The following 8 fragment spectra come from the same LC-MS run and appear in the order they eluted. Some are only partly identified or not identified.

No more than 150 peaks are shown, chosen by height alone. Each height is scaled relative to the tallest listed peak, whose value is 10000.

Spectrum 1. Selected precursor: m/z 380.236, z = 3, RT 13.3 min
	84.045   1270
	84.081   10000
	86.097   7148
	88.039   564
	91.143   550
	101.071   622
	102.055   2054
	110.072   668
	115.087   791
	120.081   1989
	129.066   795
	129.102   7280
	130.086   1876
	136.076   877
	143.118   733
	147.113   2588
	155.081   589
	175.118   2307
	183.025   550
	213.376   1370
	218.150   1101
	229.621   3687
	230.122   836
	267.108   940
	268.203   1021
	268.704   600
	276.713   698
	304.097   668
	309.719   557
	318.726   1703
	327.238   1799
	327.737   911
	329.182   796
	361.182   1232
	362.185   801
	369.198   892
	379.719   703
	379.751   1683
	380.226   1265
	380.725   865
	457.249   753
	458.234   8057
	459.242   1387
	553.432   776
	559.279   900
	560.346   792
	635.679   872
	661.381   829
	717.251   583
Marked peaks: Imm-K-NH3 84.08; Imm-L/I 86.10; y1 175.12; y4²⁺ 229.62; y4²⁺ iso1 230.12; y3 361.18; y4 458.23; y4 iso1 459.24; y5 559.28
Leading candidate: KLKPITPGQ(+0.98)R (0.75) or another sequence or form (0.25)
Measured neutral mass: 1137.686 Da

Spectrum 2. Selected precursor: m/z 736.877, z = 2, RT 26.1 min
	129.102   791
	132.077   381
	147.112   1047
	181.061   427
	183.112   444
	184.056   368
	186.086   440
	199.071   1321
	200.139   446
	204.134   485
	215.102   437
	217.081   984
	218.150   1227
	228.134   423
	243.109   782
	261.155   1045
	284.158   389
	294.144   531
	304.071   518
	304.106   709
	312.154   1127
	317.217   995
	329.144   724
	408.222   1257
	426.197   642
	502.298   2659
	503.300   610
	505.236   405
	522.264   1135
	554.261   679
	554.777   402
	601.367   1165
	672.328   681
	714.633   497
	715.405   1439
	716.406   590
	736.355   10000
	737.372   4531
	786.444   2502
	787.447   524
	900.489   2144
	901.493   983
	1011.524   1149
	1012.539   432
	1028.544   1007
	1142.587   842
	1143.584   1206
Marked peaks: y1-H2O 129.10; y1 147.11; int(NA) 186.09; b2-H2O 199.07; y2-H2O 200.14; b2 217.08; y2 218.15; int(IN) 228.13; int(NQ) 243.11; b3-H2O 312.15; y3 317.22; b4-H2O 426.20; y5 502.30; y5 iso1 503.30; b5-H2O 554.26; y6 601.37; y7 715.41; y7 iso1 716.41; y8 786.44; y8 iso1 787.45; y9 900.49; y9 iso1 901.49; y10-NH3 1011.52; y10 1028.54; y11 1142.59; y11 iso1 1143.58
Leading candidate: ESINQNANVGQVAK isolated at M+1 (0.99)
PTMs: none
Calculated mass: 1470.7427 Da
Measured neutral mass: 1471.739 Da (M+1 peak)
Residues the ladder does not order: E1-S2, G10-Q11

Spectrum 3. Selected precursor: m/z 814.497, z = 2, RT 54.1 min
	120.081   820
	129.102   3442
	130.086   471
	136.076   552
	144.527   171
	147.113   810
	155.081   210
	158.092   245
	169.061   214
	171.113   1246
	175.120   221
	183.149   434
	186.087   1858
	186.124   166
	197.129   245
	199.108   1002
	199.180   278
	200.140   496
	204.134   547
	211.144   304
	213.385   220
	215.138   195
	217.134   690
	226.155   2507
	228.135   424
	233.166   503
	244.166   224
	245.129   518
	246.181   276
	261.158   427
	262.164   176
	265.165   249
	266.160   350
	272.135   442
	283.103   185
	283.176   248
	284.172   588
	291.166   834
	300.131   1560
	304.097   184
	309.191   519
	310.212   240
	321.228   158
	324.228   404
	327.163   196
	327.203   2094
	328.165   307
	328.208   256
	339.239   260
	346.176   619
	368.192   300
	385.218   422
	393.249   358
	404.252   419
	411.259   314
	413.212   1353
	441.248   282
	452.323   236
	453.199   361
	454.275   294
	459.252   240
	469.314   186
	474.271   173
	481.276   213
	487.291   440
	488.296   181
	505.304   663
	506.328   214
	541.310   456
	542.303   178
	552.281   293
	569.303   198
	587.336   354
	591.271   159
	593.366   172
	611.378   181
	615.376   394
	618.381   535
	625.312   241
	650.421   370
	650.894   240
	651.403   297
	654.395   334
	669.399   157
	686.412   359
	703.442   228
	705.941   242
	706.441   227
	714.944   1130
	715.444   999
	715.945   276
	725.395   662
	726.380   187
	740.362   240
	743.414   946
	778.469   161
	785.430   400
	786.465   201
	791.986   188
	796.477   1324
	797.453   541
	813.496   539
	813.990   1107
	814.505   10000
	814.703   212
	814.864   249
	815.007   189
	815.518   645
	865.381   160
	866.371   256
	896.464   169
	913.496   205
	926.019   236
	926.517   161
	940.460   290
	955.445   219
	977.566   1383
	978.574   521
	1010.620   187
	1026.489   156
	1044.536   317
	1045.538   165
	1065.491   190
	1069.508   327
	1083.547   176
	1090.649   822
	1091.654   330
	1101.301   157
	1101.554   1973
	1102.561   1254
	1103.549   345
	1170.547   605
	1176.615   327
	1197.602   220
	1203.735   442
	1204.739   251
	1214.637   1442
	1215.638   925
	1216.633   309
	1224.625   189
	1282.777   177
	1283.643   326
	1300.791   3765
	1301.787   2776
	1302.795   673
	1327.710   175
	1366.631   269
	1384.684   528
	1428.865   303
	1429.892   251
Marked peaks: y1-H2O 129.10; y1-NH3 130.09; Imm-Y 136.08; y1 147.11; a2 171.11; y2-H2O 186.12; b2 199.11; y2 204.13; y3 291.17; b3-H2O 309.19; int(PVL) 310.21; int(PIL) 324.23; b3 327.20; b3 iso1 328.21; int(KPI) 339.24; y4 404.25; int(PVLT) 411.26; int(KPIL) 452.32; y5-H2O 487.29; y5-H2O iso1 488.30; y11-H2O²⁺ 593.37; int(PVLTLS) 611.38; y6 618.38; b6 650.42; y12²⁺ 650.89; y13-H2O²⁺ 705.94; y13-H2O²⁺ iso1 706.44; y13²⁺ 714.94; y13²⁺ iso1 715.44; y13²⁺ iso2 715.95; parent²⁺ 813.99; y9 977.57; y9 iso1 978.57; y10 1090.65; y10 iso1 1091.65; y11 1203.74; y11 iso1 1204.74; y12-H2O 1282.78; y12 1300.79; y12 iso1 1301.79; y12 iso2 1302.80
Leading candidate: TPKPILYPVLTLSGK isolated at M+1 (0.99)
PTMs: none
Calculated mass: 1625.9756 Da
Measured neutral mass: 1626.979 Da (M+1 peak)
Residues the ladder does not order: T1-P2, Y7-V9, L10-T11

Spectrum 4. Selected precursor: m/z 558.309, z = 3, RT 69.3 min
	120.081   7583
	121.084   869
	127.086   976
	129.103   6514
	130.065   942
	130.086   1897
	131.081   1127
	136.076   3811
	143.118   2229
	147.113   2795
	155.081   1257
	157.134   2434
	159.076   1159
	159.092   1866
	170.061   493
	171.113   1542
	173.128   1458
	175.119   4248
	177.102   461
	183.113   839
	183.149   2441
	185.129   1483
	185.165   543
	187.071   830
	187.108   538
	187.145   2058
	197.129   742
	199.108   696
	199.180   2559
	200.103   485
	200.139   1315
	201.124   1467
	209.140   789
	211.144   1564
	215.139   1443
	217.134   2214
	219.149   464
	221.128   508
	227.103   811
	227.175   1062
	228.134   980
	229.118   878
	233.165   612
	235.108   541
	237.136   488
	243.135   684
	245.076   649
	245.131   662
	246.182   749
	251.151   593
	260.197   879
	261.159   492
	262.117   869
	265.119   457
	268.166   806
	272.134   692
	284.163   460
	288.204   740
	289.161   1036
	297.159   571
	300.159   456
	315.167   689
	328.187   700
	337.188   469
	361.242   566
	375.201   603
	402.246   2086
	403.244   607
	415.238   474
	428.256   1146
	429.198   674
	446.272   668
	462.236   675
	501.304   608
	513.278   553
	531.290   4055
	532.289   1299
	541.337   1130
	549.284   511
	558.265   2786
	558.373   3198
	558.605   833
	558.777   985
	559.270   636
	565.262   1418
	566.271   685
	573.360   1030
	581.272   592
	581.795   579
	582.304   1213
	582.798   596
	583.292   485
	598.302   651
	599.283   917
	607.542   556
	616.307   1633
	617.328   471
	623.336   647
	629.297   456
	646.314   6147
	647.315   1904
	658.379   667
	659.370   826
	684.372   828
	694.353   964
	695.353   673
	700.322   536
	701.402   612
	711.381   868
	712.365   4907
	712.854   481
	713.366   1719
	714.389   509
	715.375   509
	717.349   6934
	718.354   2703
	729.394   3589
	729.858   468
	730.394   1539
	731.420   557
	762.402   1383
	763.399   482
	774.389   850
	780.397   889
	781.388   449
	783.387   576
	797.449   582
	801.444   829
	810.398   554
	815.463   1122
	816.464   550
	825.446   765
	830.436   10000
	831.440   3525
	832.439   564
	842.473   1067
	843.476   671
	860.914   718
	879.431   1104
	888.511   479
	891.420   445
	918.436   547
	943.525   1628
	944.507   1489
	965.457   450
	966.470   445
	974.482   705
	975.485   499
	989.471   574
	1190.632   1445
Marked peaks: Imm-F 120.08; Imm-F iso1 121.08; a2 127.09; b2 155.08; int(LA-CO) 157.13; int(AD-CO) 159.08; y1 175.12; int(PI-CO) 183.15; int(LA) 185.13; int(AD) 187.07; int(II-CO) 199.18; int(NI-CO) 200.14; int(PI) 211.14; int(EI-CO) 215.14; int(II) 227.18; int(NI) 228.13; int(IF-CO) 233.17; int(FS) 235.11; int(EI) 243.14; int(DE) 245.08; int(IF) 261.16; b3 268.17; y2-NH3 272.13; y2 289.16; int(SNI) 315.17; y3 402.25; b4 415.24; int(LADE) 429.20; int(IFSN) 462.24; y4-H2O 513.28; y4 531.29; y4 iso1 532.29; b6-H2O 598.30; b6-NH3 599.28; b6 616.31; y5 646.31; y5 iso1 647.32; y6-NH3 700.32; a7 701.40; b7-H2O 711.38; b7-NH3 712.37; b7-NH3 iso1 713.37; y6 717.35; y6 iso1 718.35; b7 729.39; b7 iso1 730.39; b8-NH3 825.45; y7 830.44; y7 iso1 831.44; y7 iso2 832.44; b8 842.47; b8 iso1 843.48; y8 943.53
Leading candidate: GPIFSNIILADEINR isolated at M+1 (0.99)
PTMs: none
Calculated mass: 1670.8992 Da
Measured neutral mass: 1671.905 Da (M+1 peak)
Residues the ladder does not order: G1-P2, S5-N6

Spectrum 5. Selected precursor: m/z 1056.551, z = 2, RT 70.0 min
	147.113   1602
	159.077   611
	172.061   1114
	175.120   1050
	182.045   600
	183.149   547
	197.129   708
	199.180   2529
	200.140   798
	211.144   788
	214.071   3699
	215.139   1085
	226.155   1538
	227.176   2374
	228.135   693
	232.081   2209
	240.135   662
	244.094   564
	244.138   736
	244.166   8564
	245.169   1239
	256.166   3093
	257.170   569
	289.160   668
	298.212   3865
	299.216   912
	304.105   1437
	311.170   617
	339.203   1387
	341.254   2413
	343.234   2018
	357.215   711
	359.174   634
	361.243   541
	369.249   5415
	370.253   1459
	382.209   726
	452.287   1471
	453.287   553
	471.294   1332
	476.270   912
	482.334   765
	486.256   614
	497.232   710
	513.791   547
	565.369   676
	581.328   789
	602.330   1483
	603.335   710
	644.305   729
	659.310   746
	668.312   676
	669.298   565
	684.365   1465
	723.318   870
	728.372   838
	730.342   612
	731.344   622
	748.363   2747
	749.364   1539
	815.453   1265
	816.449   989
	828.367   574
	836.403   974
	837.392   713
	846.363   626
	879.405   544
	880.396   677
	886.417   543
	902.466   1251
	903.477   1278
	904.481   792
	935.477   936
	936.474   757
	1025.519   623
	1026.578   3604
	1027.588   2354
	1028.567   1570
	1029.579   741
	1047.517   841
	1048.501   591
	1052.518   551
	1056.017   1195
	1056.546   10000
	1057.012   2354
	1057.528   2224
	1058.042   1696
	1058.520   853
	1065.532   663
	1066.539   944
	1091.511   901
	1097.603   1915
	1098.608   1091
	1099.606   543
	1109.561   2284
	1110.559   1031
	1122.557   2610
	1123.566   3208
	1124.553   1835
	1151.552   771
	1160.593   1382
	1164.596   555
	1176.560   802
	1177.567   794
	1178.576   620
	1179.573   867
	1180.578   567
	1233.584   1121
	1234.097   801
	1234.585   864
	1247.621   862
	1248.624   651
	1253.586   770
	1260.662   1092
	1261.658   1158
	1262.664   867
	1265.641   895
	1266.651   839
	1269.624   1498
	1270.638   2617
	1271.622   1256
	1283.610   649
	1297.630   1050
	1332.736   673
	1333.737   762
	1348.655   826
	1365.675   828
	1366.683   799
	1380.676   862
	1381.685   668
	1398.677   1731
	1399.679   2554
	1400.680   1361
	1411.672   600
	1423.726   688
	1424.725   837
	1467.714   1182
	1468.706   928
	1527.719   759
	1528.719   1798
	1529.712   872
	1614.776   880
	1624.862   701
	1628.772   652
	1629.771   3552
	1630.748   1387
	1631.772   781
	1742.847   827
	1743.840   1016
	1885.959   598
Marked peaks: y1 147.11; a2 199.18; y2-H2O 226.16; b2 227.18; y2 244.17; y2 iso1 245.17; int(IAA) 256.17; int(IAA) iso1 257.17; b3 298.21; b3 iso1 299.22; a4 341.25; y3 343.23; int(AALT) 357.22; int(VMQ) 359.17; b4 369.25; b4 iso1 370.25; y4 471.29; b5 482.33; b6-H2O 565.37; y5 602.33; y5 iso1 603.34; y6-NH3 684.37; y7 815.45; y7 iso1 816.45; y8 902.47; y8 iso1 903.48; y8 iso2 904.48; y9-H2O 1047.52; y9-NH3 1048.50; y9 1065.53; y9 iso1 1066.54; y10 1122.56; y10 iso1 1123.57; y11 1269.62; y11 iso1 1270.64; y12-H2O 1380.68; y12-H2O iso1 1381.69; y12 1398.68; y12 iso1 1399.68; y12 iso2 1400.68; y13 1527.72; y13 iso1 1528.72; y13 iso2 1529.71; y14 1628.77; y14 iso1 1629.77
Leading candidate: IIAALTEEFGYSNVMQVPK isolated at M+2 (0.99)
PTMs: none
Calculated mass: 2109.0816 Da
Measured neutral mass: 2111.087 Da (M+2 peak)
Residues the ladder does not order: N13-V14

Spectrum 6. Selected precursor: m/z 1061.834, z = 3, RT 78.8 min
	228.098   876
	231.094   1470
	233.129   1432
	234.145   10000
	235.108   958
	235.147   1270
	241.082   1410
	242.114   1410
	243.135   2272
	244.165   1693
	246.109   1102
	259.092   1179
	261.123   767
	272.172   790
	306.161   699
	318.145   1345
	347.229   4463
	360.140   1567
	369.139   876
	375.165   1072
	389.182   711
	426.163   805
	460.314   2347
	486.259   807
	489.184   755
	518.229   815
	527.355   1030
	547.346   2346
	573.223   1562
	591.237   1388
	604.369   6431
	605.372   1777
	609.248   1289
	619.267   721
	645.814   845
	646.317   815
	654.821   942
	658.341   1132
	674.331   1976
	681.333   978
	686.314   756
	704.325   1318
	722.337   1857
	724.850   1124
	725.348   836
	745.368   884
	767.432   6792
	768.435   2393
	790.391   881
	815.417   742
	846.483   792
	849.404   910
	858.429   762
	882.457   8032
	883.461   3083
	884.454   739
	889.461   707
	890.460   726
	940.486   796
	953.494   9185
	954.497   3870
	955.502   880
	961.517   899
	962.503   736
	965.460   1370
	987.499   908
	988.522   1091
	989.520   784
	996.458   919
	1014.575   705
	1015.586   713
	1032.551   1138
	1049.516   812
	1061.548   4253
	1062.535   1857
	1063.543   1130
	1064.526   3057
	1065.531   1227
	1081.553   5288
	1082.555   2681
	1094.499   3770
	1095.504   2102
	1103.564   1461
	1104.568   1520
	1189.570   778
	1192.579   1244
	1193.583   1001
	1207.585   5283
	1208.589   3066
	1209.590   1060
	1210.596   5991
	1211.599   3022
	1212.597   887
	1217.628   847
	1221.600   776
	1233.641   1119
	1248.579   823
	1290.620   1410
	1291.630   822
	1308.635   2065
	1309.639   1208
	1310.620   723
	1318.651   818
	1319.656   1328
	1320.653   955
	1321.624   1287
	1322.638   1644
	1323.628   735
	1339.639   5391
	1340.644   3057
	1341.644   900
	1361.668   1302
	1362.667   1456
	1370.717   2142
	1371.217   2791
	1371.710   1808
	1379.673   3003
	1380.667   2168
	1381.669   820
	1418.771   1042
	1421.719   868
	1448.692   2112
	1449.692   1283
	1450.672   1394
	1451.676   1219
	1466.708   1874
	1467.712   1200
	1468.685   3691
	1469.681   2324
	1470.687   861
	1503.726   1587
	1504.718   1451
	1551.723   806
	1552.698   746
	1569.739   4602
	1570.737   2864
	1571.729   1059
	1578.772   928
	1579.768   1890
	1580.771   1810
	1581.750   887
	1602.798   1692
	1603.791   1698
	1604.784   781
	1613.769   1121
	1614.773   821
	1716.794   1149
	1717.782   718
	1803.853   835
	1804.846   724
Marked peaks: b3-H2O 228.10; y2 234.15; int(SF) 235.11; y2 iso1 235.15; int(EE-H2O) 241.08; int(EI) 243.14; b3 246.11; int(EE) 259.09; y3 347.23; int(TEE) 360.14; b4-H2O 375.17; y4 460.31; int(EIKD) 486.26; int(TEEE) 489.18; y5 547.35; b6-H2O 591.24; y6 604.37; y6 iso1 605.37; b6 609.25; b12-H2O²⁺ 645.81; b12-H2O²⁺ iso1 646.32; b12²⁺ 654.82; b13-H2O²⁺ 681.33; b7-H2O 704.33; b7 722.34; b14-H2O²⁺ 724.85; b14-H2O²⁺ iso1 725.35; y7 767.43; y7 iso1 768.44; b16-NH3²⁺ 849.40; y8 882.46; y8 iso1 883.46; y9 953.49; y9 iso1 954.50; y9 iso2 955.50; b9 965.46; y10-NH3 1064.53; y10-NH3 iso1 1065.53; y10 1081.55; y10 iso1 1082.56; b10 1094.50; b10 iso1 1095.50; b11-H2O 1189.57; y11-H2O 1192.58; y11-H2O iso1 1193.58; b11 1207.59; b11 iso1 1208.59; b11 iso2 1209.59; y11 1210.60; y11 iso1 1211.60; y11 iso2 1212.60; b12-H2O 1290.62; b12-H2O iso1 1291.63; b12 1308.64; b12 iso1 1309.64; y12-H2O 1321.62; y12-H2O iso1 1322.64; y12 1339.64; y12 iso1 1340.64; y12 iso2 1341.64; b13-H2O 1361.67; b13-H2O iso1 1362.67; b13 1379.67; b13 iso1 1380.67; b13 iso2 1381.67; b14-H2O 1448.69; b14-H2O iso1 1449.69; y13-H2O 1450.67; y13-H2O iso1 1451.68; b14 1466.71; b14 iso1 1467.71; y13 1468.69; y13 iso1 1469.68; y13 iso2 1470.69; y14-H2O 1551.72; y14-NH3 1552.70; y14 1569.74; y14 iso1 1570.74; y14 iso2 1571.73; b15 1613.77; b15 iso1 1614.77; y15 1716.79
Leading candidate: SASFSEIKDEITASFTEEEQADYGSLISK isolated at M+1 (0.99)
PTMs: none
Calculated mass: 3181.4827 Da
Measured neutral mass: 3182.480 Da (M+1 peak)
Residues the ladder does not order: S1-S3, F4-E6, K8-D9, S28-K29

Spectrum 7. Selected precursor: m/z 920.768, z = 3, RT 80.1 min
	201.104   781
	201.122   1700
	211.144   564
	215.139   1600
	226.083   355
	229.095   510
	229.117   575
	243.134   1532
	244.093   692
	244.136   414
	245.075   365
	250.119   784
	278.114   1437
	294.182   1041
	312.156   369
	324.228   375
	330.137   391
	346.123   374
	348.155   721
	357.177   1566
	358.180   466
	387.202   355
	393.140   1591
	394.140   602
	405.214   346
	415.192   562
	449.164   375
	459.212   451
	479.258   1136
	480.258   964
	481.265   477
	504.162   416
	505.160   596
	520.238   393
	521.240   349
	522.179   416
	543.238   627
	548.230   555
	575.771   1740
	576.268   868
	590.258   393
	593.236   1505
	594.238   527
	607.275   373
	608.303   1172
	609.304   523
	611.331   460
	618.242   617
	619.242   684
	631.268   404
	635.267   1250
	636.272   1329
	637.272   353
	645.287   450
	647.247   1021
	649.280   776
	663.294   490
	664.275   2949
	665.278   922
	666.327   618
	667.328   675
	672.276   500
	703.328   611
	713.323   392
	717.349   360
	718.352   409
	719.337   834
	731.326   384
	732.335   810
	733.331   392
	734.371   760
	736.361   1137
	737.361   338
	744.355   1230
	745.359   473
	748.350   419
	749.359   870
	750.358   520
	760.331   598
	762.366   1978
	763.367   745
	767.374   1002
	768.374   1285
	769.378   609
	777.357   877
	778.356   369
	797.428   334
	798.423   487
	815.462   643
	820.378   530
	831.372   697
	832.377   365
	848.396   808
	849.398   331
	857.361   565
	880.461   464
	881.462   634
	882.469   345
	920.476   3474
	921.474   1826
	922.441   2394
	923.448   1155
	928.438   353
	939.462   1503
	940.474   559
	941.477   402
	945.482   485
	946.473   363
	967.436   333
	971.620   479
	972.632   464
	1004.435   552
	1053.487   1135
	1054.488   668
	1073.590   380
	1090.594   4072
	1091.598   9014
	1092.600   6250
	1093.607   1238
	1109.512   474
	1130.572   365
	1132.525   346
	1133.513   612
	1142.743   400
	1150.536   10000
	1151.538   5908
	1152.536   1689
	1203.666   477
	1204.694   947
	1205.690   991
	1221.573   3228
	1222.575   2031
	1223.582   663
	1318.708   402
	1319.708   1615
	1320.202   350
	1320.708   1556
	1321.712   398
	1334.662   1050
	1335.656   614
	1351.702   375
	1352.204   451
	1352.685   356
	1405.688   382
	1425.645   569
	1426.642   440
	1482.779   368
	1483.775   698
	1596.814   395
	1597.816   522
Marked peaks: b2 215.14; y2 294.18; b3-H2O 312.16; int(TDE) 346.12; int(PSY) 348.16; y3-NH3 405.21; int(DEFG) 449.16; b4 459.21; y4 479.26; int(PMWQ) 543.24; y9²⁺ 575.77; y9²⁺ iso1 576.27; int(PSYMN) 593.24; int(PSYMN) iso1 594.24; y5 608.30; y5 iso1 609.30; b6-H2O 645.29; b6 663.29; int(PSYMNA) 664.28; int(PSYMNA) iso1 665.28; y6-H2O 718.35; y6-NH3 719.34; a7 734.37; y6 736.36; y6 iso1 737.36; b7-H2O 744.36; b7-H2O iso1 745.36; b7 762.37; b7 iso1 763.37; y7 922.44; y7 iso1 923.45; b9-H2O 928.44; y8 1053.49; y8 iso1 1054.49; b10 1109.51; y9-H2O 1132.53; y9-NH3 1133.51; y9 1150.54; y9 iso1 1151.54; y9 iso2 1152.54; y10 1221.57; y10 iso1 1222.58; y10 iso2 1223.58; y11 1334.66; y11 iso1 1335.66; y12 1405.69; b13 1425.65; b13 iso1 1426.64
Leading candidate: LTDEFGVPSYMNALAPMWQEGQFK isolated at M+1 (0.99)
PTMs: none
Calculated mass: 2758.2771 Da
Measured neutral mass: 2759.282 Da (M+1 peak)
Residues the ladder does not order: L1-T2, D3-E4, F5-G6, P8-Y10, M11-N12, G21-Q22, F23-K24

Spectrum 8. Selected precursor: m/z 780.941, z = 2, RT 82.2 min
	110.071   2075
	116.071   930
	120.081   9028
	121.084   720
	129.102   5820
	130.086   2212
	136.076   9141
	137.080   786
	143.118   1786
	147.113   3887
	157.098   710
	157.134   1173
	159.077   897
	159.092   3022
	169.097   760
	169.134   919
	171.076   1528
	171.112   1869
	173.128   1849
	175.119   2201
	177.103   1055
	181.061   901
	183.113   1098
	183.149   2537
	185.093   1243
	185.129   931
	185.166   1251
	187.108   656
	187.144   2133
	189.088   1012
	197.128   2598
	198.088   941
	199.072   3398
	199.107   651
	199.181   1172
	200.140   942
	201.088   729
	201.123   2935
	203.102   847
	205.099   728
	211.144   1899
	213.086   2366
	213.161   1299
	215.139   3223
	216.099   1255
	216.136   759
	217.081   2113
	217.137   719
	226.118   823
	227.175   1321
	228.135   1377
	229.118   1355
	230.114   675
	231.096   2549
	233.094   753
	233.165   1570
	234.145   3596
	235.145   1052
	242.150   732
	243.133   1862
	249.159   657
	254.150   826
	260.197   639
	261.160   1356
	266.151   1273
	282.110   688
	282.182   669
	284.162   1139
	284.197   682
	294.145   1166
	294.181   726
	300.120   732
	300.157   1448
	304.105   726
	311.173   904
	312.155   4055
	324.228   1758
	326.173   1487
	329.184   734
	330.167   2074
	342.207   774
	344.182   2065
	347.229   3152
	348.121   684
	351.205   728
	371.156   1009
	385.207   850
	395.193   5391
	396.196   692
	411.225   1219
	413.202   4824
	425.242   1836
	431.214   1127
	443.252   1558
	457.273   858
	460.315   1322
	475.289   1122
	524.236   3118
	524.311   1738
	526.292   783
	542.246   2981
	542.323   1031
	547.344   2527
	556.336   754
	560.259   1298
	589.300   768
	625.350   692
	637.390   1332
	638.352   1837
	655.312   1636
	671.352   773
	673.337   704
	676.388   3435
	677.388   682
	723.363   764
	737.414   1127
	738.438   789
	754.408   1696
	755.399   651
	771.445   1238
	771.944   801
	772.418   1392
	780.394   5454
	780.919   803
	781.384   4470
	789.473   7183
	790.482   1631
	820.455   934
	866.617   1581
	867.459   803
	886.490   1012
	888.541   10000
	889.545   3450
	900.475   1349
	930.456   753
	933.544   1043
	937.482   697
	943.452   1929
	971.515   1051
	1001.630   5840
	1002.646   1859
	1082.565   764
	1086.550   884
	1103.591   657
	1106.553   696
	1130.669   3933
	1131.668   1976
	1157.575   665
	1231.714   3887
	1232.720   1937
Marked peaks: y1-H2O 129.10; y1-NH3 130.09; y1 147.11; a2 189.09; b2-H2O 199.07; y2-H2O 216.14; b2 217.08; y2 234.15; y2 iso1 235.15; b3-H2O 312.16; int(LTE-H2O) 326.17; b3 330.17; int(LTE) 344.18; y3 347.23; b4-H2O 413.20; b4 431.21; int(TEIV) 443.25; y4 460.32; b5-H2O 542.25; y5 547.34; b5 560.26; b6 673.34; y6 676.39; y6 iso1 677.39; y7 789.47; y7 iso1 790.48; y8 888.54; y8 iso1 889.55; y9 1001.63; y10 1130.67; y10 iso1 1131.67; y11 1231.71; y11 iso1 1232.72
Leading candidate: Q(+0.98)SLTEIVIESIISK (0.99)
PTMs: deamidation on Q1
Calculated mass: 1559.8658 Da
Measured neutral mass: 1559.867 Da
Residues the ladder does not order: Q1-S2

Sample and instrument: Derived from Maribacter sp. MAR_2009_72. Conditions of this sample: strain: MAR_2009_72 (DSM 29384); material: cells; medium: HaHa_100V with 0.3 g/L casamino acids; treatment: galactose; dose: 2 g/L; time: harvest at OD600 0.25. Peptides were produced with trypsin as the protease. Precursors were fragmented using HCD; instrument: Q Exactive HF.